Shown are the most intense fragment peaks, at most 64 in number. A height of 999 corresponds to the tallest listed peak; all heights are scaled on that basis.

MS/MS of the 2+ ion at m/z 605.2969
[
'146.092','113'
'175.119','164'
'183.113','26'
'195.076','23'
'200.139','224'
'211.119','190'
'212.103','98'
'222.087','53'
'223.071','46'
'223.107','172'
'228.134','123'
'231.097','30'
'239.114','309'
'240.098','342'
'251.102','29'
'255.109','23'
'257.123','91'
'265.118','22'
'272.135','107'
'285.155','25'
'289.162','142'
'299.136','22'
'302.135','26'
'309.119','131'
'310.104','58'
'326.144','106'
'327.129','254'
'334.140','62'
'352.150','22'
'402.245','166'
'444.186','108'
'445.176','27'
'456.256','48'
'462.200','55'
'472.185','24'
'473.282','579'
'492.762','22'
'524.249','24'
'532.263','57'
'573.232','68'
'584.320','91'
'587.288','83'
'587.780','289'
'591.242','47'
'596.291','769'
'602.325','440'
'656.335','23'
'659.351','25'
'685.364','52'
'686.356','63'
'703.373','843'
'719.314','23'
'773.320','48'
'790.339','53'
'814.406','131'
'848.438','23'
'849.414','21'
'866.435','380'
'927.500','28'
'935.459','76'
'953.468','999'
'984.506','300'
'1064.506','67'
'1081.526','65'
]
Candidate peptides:
- QQSYTEALNR (very high)
Modifications: none
Monoisotopic mass: 1208.5786 Da
Mass error: +0.6 ppm
From protein: Chromosome partition protein Smc (B9G79_17490, A0A1Z3NCN8)
Stretches of unproven order: none
Identified fragments: 175.119 = y1, 200.139 = int LN-CO, 223.107 = int SY-CO, 228.134 = int LN, 231.097 = int TE, 239.114 = b2-H2O, 240.098 = b2-NH3, 251.102 = int SY, 257.123 = b2, 265.118 = int YT, 272.135 = y2-NH3, 289.162 = y2, 302.135 = int TEA, 326.144 = b3-H2O, 327.129 = b3-NH3, 334.140 = int SYT-H2O, 352.150 = int SYT, 402.245 = y3, 456.256 = y4-NH3, 473.282 = y4, 532.263 = y9-H2O^2, 584.320 = y5-H2O, 591.242 = b5-NH3, 596.291 = precursor-H2O^2, 602.325 = y5, 685.364 = y6-H2O, 703.373 = y6, 790.339 = b7-H2O, 849.414 = y7-NH3, 866.435 = y7, 935.459 = y8-H2O, 953.468 = y8, 1064.506 = y9-NH3, 1081.526 = y9

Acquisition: Sample details: organism: Bdellovibrio bacteriovorus; material: cells; extract: whole cell extract; method: Q Exactive, HCD, 120 min gradient. The digestion used trypsin. How were the ions fragmented? By HCD.